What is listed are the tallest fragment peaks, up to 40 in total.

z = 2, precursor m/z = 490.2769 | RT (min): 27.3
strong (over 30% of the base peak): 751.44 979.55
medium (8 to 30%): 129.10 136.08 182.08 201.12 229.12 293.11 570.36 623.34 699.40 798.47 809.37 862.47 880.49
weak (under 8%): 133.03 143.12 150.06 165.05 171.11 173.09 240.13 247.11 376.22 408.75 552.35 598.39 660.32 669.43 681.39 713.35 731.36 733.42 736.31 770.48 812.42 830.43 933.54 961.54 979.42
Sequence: VEKKLAEY
Estimated confidence: high, 99%
Modifications: none
Backbone bonds with an ion: 5 of 7
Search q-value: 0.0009
Species: Homo sapiens
Observed mass: 978.539 Da
Fragment annotation: y1 (182.08); y5 (623.34); y6 (751.44); y6++ (376.22); b2 (229.12); b5 (598.39); b6 (669.43); b7 (798.47); y2-H2O (293.11); y6-H2O (733.42); y7-H2O (862.47); a2 (201.12); a7 (770.48); precursor (979.55); imm(Y) (136.08)

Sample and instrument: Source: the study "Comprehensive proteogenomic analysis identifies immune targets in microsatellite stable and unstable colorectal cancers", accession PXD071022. The sample was sourced from Homo sapiens. Frozen tumour tissue was homogenised and lysed in CHAPS. MHC I complexes were immunoprecipitated with W6/32, eluted with acid and peptides desalted on C18 stage tips. Runs used a nanoLC Aurora 25 cm C18 column with a 106 min gradient on an Orbitrap Ascend in DDA mode. Experimental condition: material: primary tumor tissue (large intestine); clinical group: colorectal adenocarcinoma; extract: HLA class I peptides (W6/32 immunoprecipitation). Protease: none. The mass spectrometer was Orbitrap Ascend.